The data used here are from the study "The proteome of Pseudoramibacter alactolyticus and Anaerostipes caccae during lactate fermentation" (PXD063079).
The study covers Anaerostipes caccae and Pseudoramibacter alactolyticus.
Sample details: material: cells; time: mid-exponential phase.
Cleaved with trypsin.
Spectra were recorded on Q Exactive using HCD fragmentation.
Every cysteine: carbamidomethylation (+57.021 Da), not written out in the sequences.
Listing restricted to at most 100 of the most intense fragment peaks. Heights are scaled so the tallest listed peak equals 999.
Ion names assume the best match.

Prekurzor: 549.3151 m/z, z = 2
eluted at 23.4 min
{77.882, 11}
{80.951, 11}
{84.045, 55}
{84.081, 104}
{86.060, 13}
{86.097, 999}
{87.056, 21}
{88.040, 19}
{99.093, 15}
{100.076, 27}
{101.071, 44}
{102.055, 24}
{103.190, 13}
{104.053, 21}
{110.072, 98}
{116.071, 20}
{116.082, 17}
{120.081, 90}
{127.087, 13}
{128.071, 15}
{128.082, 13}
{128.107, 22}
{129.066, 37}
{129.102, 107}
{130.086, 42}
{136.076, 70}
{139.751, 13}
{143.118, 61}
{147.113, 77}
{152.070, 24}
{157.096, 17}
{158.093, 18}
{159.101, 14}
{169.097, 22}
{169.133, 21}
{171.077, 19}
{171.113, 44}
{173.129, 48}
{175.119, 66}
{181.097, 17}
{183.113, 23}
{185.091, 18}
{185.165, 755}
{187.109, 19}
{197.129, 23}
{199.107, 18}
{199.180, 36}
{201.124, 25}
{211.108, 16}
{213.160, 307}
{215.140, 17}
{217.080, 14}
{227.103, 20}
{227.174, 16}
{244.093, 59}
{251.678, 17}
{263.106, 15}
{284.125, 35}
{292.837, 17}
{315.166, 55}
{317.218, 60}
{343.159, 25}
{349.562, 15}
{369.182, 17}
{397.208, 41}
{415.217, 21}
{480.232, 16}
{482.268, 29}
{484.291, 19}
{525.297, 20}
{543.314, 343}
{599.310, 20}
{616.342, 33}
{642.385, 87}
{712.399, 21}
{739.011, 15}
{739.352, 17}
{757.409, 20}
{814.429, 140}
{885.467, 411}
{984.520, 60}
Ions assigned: 147.113 is y1 +K, 317.218 is y3 +GL, 543.314 is y5 +PE, 642.385 is y6 +V, 757.409 is y7 +D, 814.429 is y8 +G, 885.467 is y9 +A, 213.160 is b2 +IV, 129.102 is y1-H2O, 130.086 is y1-NH3, 525.297 is y5-H2O, 185.165 is a2, 101.071 is internal AG-CO, 129.066 is internal AG, 143.118 is internal VA-CO, 169.133 is internal VP-CO, 171.113 is internal VA, 197.129 is internal VP, 199.107 is internal PE-CO, 227.103 is internal PE, 244.093 is internal AGD, 284.125 is internal PEG, 343.159 is internal VAGD, 397.208 is internal PEGL, 84.045 is imm. E-H2O, 84.081 is imm. K-NH3, 86.097 is imm. L/I, 88.040 is imm. D, 102.055 is imm. E
Proposed peptides:
1. IVAGDVPEGLK [secure, 99%]
Elemental formula: C49H84N12O16; Calculated mass: 1096.6128 Da; Mass error: +2.6 ppm; Intensity explained: 75%; Bond coverage: 7 of 10; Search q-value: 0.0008; Protein: Chaperone protein ClpB (clpB, E6MFS1); Position in protein: 228-238; Taxon: Pseudoramibacter alactolyticus; Precursor neutral mass: 1096.616 Da